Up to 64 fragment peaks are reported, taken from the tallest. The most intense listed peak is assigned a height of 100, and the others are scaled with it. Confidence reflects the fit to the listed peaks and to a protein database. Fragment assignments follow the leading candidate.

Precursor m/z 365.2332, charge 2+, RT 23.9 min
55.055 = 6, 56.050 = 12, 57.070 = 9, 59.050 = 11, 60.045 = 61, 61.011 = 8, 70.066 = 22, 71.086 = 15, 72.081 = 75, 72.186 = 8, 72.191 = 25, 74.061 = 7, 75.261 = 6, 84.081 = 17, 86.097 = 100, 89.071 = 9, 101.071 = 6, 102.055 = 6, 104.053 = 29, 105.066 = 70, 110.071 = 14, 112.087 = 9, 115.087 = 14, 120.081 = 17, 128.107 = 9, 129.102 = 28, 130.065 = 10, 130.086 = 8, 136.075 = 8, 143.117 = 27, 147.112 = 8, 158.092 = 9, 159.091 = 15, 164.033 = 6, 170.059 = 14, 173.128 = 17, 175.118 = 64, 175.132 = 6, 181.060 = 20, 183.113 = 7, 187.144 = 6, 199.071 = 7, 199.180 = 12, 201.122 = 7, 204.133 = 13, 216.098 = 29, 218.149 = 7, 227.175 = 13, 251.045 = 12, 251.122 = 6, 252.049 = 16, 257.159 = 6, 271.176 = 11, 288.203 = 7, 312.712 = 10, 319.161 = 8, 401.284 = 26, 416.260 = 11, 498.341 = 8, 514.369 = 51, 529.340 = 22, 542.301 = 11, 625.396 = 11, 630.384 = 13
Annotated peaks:
175.118	y1+ +R
288.203	y2+ +L
529.340	y5+ +VAA
201.122	b2+ +IS
158.092	y1-NH3+
271.176	y2-NH3+
183.113	b2-H2O+
173.128	a2+
60.045	immonium S
72.081	immonium V
86.097	immonium L/I
112.087	immonium R-NH3
First choice: ISVAALR 0.60 or something unlisted 0.40
Neutral mass: 728.452 Da

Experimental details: The sample analysed here came from Nitrospira moscoviensis. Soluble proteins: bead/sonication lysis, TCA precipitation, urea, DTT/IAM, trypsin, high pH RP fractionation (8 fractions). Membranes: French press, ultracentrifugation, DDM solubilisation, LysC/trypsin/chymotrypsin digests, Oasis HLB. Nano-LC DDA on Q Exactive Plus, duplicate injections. Sample conditions: run type: fraction series; strain: M-1; genome: NZ_CP011801.1; material: cells; medium: NOB mineral salts medium with nitrite; setting: membrane bioreactor, steady state; extract: soluble protein fraction, high pH reversed-phase fractionated; fraction: high pH fraction 8. For digestion, trypsin was used.